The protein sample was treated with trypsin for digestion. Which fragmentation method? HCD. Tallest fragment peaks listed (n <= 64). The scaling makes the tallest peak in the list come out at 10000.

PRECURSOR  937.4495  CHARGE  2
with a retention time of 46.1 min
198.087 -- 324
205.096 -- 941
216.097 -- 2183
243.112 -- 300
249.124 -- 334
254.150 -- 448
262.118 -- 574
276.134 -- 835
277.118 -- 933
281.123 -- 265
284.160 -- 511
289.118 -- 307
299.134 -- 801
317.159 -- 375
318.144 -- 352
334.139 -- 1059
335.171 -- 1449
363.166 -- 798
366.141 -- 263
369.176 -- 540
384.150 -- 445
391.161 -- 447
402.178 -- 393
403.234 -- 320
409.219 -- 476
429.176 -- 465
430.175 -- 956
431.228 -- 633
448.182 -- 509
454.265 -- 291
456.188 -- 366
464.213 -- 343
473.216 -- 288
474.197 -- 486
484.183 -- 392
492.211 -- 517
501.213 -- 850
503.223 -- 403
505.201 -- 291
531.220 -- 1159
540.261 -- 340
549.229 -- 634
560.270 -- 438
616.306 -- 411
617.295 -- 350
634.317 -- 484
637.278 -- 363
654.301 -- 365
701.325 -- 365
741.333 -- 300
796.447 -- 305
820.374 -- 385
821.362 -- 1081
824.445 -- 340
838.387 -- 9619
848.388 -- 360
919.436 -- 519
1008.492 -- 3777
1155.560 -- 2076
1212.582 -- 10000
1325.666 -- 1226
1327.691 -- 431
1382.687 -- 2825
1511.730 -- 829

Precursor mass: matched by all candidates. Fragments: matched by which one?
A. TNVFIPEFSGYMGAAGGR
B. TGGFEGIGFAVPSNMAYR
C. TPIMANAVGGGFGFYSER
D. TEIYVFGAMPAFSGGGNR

B
The b and y ions that match come to 2 for A, 15 for B, 2 for C and 0 for D.

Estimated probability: 99%
Peak assignments:
1212.582: y11
838.387: y7
1008.492: y9
1382.687: y13
216.097: b3
1155.560: y10
335.171: a4
1325.666: y12
531.220: b6-H2O
821.362: y7-NH3
334.139: internal-GFE
430.175: internal-PSNM
205.096: internal-GF
277.118: internal-FE
501.213: internal-PSNMA
276.134: internal-GFA
1511.730: y14
299.134: internal-PSN
363.166: b4
549.229: b6
262.118: internal-GGF
919.436: b10-H2O
492.211: b5
284.160: internal-VPS
474.197: b5-H2O
409.219: y3
391.161: internal-GGFE
820.374: y7-H2O
654.301: y5
701.325: b8-H2O
637.278: y5-NH3
848.388: b9-H2O
464.213: a5
540.261: y4
249.124: internal-FE-CO
198.087: b3-H2O
741.333: y6
281.123: internal-PSN-H2O